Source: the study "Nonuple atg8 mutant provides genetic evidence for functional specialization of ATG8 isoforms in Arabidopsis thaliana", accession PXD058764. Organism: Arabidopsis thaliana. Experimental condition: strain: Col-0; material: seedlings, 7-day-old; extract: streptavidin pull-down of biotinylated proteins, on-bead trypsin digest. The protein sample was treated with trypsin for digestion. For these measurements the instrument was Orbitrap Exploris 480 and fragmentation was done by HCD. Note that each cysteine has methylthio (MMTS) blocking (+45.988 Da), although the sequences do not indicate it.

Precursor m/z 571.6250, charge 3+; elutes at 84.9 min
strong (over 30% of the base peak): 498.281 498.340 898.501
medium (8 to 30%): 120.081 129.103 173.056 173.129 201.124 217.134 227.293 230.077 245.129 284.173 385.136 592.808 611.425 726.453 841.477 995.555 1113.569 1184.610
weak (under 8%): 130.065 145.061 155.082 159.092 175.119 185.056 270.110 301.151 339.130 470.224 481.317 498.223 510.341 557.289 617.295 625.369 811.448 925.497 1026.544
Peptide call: DGGVSLASTNWDLLHK
Probability correct: 99%
Modified residues: none
Calculated mass: 1711.8529 Da
Intensity explained: 24%
Bonds covered: 10 of 15
Observed mass: 1711.853 Da
Stretches of unproven order: D1-G2, V4-L6, H15-K16
Identified fragments: 129.103 -> y_1-H2O; 145.061 -> a_2; 159.092 -> immonium W; 173.056 -> b_2; 230.077 -> b_3; 284.173 -> y_2; 301.151 -> GGVS internal; 510.341 -> y_4; 557.289 -> y_9++; 592.808 -> y_10++; 625.369 -> y_5; 811.448 -> y_6; 925.497 -> y_7; 1026.544 -> y_8; 1113.569 -> y_9; 1184.610 -> y_10